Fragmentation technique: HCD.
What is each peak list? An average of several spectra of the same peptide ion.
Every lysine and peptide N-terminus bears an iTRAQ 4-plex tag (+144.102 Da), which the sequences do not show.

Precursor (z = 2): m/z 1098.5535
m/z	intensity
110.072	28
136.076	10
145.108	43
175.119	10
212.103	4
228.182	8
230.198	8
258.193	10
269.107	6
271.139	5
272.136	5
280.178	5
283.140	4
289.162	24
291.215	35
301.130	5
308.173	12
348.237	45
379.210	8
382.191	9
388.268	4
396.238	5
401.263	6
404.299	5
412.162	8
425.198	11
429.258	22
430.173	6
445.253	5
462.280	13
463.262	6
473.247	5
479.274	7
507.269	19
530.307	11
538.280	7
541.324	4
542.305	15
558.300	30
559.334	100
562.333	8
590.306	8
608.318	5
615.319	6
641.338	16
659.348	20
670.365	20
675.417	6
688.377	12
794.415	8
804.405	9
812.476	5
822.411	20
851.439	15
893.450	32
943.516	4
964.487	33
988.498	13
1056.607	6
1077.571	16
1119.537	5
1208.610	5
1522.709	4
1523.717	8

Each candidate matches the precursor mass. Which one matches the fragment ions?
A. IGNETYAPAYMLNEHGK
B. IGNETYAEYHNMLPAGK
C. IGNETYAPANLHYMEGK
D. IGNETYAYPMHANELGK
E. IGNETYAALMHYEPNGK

Choose E, IGNETYAALMHYEPNGK. b and y ions with a match: 8 for A, 8 for B, 9 for C, 8 for D and 17 for E.

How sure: firm, 99%
Ion assignments: 559.334 = y4, 348.237 = y2, 145.108 = tag ion, 291.215 = y1, 964.487 = b8, 893.450 = b7, 558.300 = b4, 110.072 = Imm-H, 429.258 = b3, 670.365 = y5-H2O, 822.411 = b6, 659.348 = b5, 1077.571 = b9, 641.338 = b5-H2O, 851.439 = y6, 542.305 = y4-NH3, 988.498 = y7, 462.280 = y3, 688.377 = y5, 530.307 = a4, 258.193 = b1, 136.076 = Imm-Y, 382.191 = int(LMH), 804.405 = b6-H2O, 230.198 = a1, 794.415 = a6, 412.162 = int(HYE-H2O), 269.107 = int(MH), 401.263 = a3, 430.173 = int(HYE), 1119.537 = y8, 445.253 = y3-NH3, 301.130 = int(HY), 1208.610 = b10, 541.324 = y4-H2O, 212.103 = int(PN)